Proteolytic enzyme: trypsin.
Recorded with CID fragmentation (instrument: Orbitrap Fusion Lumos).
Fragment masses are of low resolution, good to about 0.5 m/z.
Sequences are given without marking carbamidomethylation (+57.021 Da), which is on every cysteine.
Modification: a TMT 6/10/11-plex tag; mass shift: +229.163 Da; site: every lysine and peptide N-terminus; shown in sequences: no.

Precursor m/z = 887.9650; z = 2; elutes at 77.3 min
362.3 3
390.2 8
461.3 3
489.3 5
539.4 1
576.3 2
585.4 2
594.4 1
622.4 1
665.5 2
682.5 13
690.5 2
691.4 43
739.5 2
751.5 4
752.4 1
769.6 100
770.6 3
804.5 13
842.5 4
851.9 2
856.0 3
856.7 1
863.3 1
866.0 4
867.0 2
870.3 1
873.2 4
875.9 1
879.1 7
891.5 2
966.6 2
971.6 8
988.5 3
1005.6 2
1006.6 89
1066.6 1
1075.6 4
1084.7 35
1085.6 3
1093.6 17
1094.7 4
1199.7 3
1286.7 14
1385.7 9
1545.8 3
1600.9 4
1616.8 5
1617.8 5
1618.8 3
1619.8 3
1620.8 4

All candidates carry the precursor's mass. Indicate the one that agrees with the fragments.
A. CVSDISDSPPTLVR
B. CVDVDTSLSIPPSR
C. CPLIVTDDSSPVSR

Answer: A
Compare the matched b and y ions: 17 for A, 8 for B and 3 for C.

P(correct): 99%
Assignments:
362.3	a1
390.2	b1
461.3	a2
489.3	b2
576.3	b3
585.4	y5
665.5	y6-NH3
682.5	y6
691.4	b4
751.5	y7-H2O
769.6	y7
770.6	y7 M+1
804.5	b5
879.1	p-H2O++
891.5	b6
971.6	y9
988.5	b7-H2O
1006.6	b7
1066.6	y10-H2O
1075.6	b8-H2O
1084.7	y10
1085.6	y10 M+1
1093.6	b8
1094.7	b8 M+1
1199.7	y11
1286.7	y12
1385.7	y13
1600.9	b13